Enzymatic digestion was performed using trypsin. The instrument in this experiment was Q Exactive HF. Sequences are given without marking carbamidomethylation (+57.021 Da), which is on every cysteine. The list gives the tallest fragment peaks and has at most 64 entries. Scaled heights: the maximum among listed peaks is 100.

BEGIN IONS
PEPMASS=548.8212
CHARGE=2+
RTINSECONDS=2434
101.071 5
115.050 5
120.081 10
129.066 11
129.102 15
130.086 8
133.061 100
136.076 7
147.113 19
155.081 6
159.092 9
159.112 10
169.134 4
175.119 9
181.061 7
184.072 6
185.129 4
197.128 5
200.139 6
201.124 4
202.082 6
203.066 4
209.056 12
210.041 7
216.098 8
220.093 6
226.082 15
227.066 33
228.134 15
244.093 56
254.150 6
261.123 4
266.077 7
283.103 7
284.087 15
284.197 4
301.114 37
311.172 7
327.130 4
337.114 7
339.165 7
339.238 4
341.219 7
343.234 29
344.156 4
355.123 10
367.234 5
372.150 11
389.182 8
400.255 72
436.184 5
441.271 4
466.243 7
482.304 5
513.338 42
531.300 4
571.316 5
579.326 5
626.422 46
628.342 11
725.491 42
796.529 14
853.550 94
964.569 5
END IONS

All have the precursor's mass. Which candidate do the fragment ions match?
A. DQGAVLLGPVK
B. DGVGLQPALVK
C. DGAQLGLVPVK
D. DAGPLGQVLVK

A. Counting the matched b and y ions gives 11 for A, 1 for B, 6 for C and 3 for D.

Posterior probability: 0.99
Annotation:
853.550: y9
400.255: y4
244.093: b2
626.422: y6
513.338: y5
725.491: y7
301.114: b3
227.066: b2-NH3
343.234: y3
147.113: y1
226.082: b2-H2O
129.102: y1-H2O
284.087: b3-NH3
228.134: internal GAV
796.529: y8
372.150: b4
129.066: internal GA
355.123: b4-NH3
216.098: a2
130.086: y1-NH3
341.219: internal GAVL
283.103: b3-H2O
155.081: internal GP
254.150: internal GPV
101.071: imm Q
367.234: internal LGPV
197.128: internal PV
169.134: internal PV-CO
344.156: a4
284.197: internal AVL